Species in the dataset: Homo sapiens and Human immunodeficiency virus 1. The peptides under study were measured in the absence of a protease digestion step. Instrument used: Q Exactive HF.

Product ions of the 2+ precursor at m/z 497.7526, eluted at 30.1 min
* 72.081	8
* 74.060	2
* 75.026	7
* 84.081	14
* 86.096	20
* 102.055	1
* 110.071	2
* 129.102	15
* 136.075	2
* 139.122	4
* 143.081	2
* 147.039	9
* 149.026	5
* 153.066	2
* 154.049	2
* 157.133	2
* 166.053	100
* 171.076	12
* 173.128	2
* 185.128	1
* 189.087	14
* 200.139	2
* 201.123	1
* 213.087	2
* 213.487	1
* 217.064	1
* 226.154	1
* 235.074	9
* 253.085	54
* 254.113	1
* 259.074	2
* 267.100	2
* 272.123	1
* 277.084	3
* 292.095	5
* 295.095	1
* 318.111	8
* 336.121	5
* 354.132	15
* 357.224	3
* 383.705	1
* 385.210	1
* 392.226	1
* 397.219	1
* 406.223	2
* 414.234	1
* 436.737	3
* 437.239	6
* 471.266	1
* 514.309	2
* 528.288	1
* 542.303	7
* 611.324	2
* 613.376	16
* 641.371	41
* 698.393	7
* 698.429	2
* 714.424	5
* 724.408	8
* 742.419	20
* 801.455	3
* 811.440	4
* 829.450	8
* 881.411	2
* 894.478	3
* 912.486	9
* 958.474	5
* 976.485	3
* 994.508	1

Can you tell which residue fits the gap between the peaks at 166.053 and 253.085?
Delta = 87.032; match: serine (S) (residue mass 87.032).

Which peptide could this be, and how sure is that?
ISRNAVTSM[Oxidation]
Match confidence: high, 99%
Also possible: none in contention

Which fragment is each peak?
166.053: y1
253.085: y2
641.371: b6
86.096: immonium L/I
742.419: b7
613.376: a6
354.132: y3
189.087: y2-CH4SO
235.074: y2-H2O
724.408: b7-H2O
72.081: immonium V
829.450: b8
542.303: b5
336.121: y3-H2O
714.424: a7
811.440: b8-H2O
801.455: a8
357.224: b3
173.128: a2
514.309: a5
74.060: immonium T
406.223: b8-H2O^2
881.411: y8
201.123: b2
471.266: b4
102.055: y1-CH4SO

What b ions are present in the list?
b2, b3, b4, b5, b6, b7 and b8.

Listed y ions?
y1, y2, y3 and y8.

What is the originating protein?
Hyccin (HYCC1, Q9BYI3, Homo sapiens), residues 312 to 320.